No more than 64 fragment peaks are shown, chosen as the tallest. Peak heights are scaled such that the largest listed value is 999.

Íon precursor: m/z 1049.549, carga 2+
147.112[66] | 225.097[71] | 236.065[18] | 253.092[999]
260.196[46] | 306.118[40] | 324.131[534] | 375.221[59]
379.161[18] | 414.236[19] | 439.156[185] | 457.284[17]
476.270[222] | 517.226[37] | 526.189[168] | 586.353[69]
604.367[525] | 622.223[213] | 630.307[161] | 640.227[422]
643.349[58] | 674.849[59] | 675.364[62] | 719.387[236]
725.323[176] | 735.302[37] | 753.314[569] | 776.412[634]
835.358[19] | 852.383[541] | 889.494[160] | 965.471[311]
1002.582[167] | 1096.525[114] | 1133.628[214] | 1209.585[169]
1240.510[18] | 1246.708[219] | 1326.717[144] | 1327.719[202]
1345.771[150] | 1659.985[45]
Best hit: DHADSNIVIMLIGN(deam)KTDLK, fairly high
Modifications: deamidation on N14; Molecular formula: C90H152N24O31S; Matched intensity: 90%; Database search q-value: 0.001; Order taken from the database: D1-H2
What each peak is: 147.112 (y1) | 225.097 (a2) | 253.092 (b2) | 260.196 (y2) | 306.118 (b3-H2O) | 324.131 (b3) | 375.221 (y3) | 414.236 (SNIV internal) | 439.156 (b4) | 457.284 (IVIM internal) | 476.270 (y4) | 526.189 (b5) | 586.353 (y5-H2O) | 604.367 (y5) | 622.223 (b6-H2O) | 640.227 (b6) | 719.387 (y6) | 725.323 (a7) | 735.302 (b7-H2O) | 753.314 (b7) | 776.412 (y7) | 835.358 (b8-NH3) | 852.383 (b8) | 889.494 (y8) | 965.471 (b9) | 1002.582 (y9) | 1096.525 (b10) | 1133.628 (y10) | 1209.585 (b11) | 1246.708 (y11) | 1345.771 (y12)

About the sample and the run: The biological material was derived from Arabidopsis thaliana. Recorded for this sample: strain: Col-0; material: roots; treatment: naphthyl acetic acid; dose: 5 µM; time: 3 days after treatment (17 days growth); medium: 0.3x Murashige and Skoog, 1% sucrose, liquid; extract: anti-GFP co-immunoprecipitation of crosslinked microsomes. Peptides were produced with trypsin as the protease. Instrument: Q Exactive.